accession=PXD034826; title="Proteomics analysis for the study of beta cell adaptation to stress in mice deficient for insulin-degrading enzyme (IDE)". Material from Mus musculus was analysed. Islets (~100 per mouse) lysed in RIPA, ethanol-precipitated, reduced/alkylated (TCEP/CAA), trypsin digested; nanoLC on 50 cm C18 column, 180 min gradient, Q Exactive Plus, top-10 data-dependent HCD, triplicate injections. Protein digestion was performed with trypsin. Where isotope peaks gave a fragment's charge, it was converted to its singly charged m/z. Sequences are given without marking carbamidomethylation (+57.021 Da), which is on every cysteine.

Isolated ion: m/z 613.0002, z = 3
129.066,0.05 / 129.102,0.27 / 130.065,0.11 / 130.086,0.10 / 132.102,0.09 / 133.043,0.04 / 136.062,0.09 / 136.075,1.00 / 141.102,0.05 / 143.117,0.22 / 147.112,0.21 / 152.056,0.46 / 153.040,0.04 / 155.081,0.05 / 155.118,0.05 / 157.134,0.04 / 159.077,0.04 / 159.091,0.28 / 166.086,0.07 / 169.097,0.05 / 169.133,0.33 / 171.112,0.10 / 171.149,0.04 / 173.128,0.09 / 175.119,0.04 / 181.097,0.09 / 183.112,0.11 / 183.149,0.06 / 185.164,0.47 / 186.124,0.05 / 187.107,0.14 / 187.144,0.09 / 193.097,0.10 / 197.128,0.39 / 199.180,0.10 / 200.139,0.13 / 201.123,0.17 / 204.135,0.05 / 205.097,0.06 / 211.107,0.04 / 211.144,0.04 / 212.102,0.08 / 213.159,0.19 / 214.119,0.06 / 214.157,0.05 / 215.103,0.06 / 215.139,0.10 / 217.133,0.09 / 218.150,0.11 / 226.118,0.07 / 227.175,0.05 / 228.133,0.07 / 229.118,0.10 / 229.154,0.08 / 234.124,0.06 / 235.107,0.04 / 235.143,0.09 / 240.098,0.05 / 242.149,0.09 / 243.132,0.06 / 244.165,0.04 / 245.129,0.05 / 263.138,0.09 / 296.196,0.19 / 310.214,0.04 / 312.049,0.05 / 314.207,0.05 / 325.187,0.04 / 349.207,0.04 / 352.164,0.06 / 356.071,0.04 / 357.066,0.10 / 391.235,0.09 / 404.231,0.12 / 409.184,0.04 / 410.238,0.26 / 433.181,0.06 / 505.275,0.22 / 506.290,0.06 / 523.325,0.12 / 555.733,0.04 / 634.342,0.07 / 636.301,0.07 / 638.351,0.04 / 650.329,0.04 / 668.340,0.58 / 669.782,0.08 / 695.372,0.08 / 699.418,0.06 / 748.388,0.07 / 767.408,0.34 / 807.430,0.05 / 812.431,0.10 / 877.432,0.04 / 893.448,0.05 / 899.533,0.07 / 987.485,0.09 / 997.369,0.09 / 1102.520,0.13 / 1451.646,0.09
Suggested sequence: VLPVVNIDGYVYTWAK
Reliability: near certain
Modifications: none
Formula: C89H133N19O23
Precursor mass error: -1.8 ppm
Intensity explained: 45%
Bond coverage: 10 of 15
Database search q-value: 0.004
Species: Mus musculus
Order taken from the database: V1-L2, V4-I7, G9-Y10
Annotation: 147.112 y1, 218.150 y2, 404.231 y3, 505.275 y4, 668.340 y5, 767.408 y6, 987.485 y8, 1102.520 y9, 213.159 b2, 310.214 b3, 129.102 y1-H2O, 130.086 y1-NH3, 200.139 y2-H2O, 201.123 y2-NH3, 650.329 y5-H2O, 185.164 a2, 296.196 internal PVV, 410.238 internal PVVN, 523.325 internal PVVNI, 638.351 internal PVVNID, 136.075 imm Y, 159.091 imm W